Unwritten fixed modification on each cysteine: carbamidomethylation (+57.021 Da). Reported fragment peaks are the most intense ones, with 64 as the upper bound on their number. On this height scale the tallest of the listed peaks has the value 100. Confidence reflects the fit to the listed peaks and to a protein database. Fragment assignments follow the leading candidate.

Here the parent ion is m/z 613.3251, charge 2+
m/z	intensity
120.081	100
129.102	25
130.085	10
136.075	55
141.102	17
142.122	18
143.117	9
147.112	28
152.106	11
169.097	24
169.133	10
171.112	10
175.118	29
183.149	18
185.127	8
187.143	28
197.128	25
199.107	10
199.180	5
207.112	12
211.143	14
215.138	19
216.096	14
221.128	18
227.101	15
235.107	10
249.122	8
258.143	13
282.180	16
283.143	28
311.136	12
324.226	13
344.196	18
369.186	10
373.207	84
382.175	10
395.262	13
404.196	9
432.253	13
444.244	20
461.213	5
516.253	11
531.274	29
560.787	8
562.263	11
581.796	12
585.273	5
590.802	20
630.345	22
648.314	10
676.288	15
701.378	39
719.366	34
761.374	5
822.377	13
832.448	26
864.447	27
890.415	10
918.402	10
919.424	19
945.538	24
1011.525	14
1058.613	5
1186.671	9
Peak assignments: 120.081 -> F immonium, 373.207 -> y3, 136.075 -> Y immonium, 701.378 -> y7, 531.274 -> y5, 283.143 -> int(FY-CO), 147.112 -> y1, 187.143 -> a2, 864.447 -> y8, 197.128 -> b2-H2O, 129.102 -> y1-H2O, 630.345 -> y6, 444.244 -> y4, 215.138 -> b2, 221.128 -> int(TF-CO), 344.196 -> b3-H2O, 227.101 -> int(PE), 1011.525 -> y9, 258.143 -> y2-H2O, 311.136 -> int(FY), 207.112 -> int(YA-CO), 382.175 -> int(FYA), 130.085 -> y1-NH3, 171.112 -> int(AV), 235.107 -> int(YA), 199.107 -> int(PE-CO), 143.117 -> int(AV-CO), 249.122 -> int(TF)
First choice: LTFYAVSAPEK [99%]
Formula: C58H88N12O17; Precursor error: -2.8 ppm; Bonds covered: 8 of 10; From protein: Protein EFR3 homolog A (Efr3a, Q8BG67); Organism: Mus musculus; Observed mass: 1224.636 Da
Looks chimeric with: APILIATDVASR/2 at m/z 613.86, with 169.097 -> b2, 175.118 -> y1, 282.180 -> b3, 395.262 -> b4, 432.253 -> y4, 719.366 -> y7, 832.448 -> y8, 945.538 -> y9, 1058.613 -> y10

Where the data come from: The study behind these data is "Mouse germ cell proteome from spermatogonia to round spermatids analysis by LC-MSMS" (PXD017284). Organism(s): Mus musculus. The sample: material: male germ cells; fraction: fraction 3. Proteolysis was carried out with trypsin. Recorded with HCD fragmentation (instrument: Q Exactive HF).